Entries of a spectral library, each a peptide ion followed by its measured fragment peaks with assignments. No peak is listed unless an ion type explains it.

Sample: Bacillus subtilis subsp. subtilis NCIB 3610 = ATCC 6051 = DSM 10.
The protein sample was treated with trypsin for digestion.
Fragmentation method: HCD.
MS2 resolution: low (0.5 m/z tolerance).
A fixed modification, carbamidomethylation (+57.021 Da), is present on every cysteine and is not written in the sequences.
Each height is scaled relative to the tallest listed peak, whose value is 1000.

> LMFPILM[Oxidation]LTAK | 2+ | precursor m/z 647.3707
<peaks>
201.07 | 92 y(2)-NH3
217.07 | 904 a(2)
227.04 | 97 b(2)-H2O
245.15 | 1000 b(2)
301.22 | 70 y(3)-H2O
319.10 | 80 y(3)
392.15 | 71 b(3)
432.20 | 89 y(4)
451.90 | 626 y(8)++
525.56 | 689 y(9)++
579.26 | 130 y(5)
584.21 | 66 b(5)-H2O
602.18 | 76 b(5)
638.47 | 94 parent-H2O++
692.36 | 291 y(6)
805.41 | 215 y(7)
902.41 | 790 y(8)
903.49 | 329 y(8) isotope
1049.46 | 223 y(9)
1050.42 | 103 y(9) isotope
</peaks>
Confidence: almost certain

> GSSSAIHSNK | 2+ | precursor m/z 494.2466
<peaks>
214.12 | 225 b(3)-H2O
244.15 | 54 y(2)-NH3
261.19 | 101 y(2)
301.15 | 98 b(4)-H2O
319.22 | 44 b(4)
331.13 | 47 y(3)-NH3
348.16 | 381 y(3)
372.13 | 120 b(5)-H2O
378.82 | 242 y(7)++
390.22 | 75 b(5)
422.36 | 637 y(8)++
465.84 | 230 y(9)++
467.14 | 202 y(4)-H2O
485.35 | 1000 parent-H2O++
598.27 | 367 y(5)
599.29 | 82 y(5) isotope
640.18 | 86 b(7)
669.29 | 337 y(6)
670.34 | 82 y(6) isotope
738.31 | 40 y(7)-H2O
756.30 | 408 y(7)
757.35 | 137 y(7) isotope
825.27 | 33 y(8)-H2O
841.25 | 39 b(9)
843.28 | 346 y(8)
844.34 | 125 y(8) isotope
</peaks>
Confidence: almost certain

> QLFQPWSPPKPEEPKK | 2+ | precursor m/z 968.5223
<peaks>
214.17 | 600 a(2)
224.17 | 262 b(2)-H2O
242.17 | 684 b(2)
371.20 | 528 b(3)-H2O
372.18 | 1000 y(3) or b(3)-NH3
389.19 | 712 b(3)
499.27 | 378 b(4)-H2O
710.47 | 205 y(12)++
727.29 | 643 y(6)
728.31 | 328 y(6) isotope
783.36 | 262 b(6)-NH3
1049.60 | 734 y(9)
1136.58 | 192 y(10)
</peaks>
Confidence: almost certain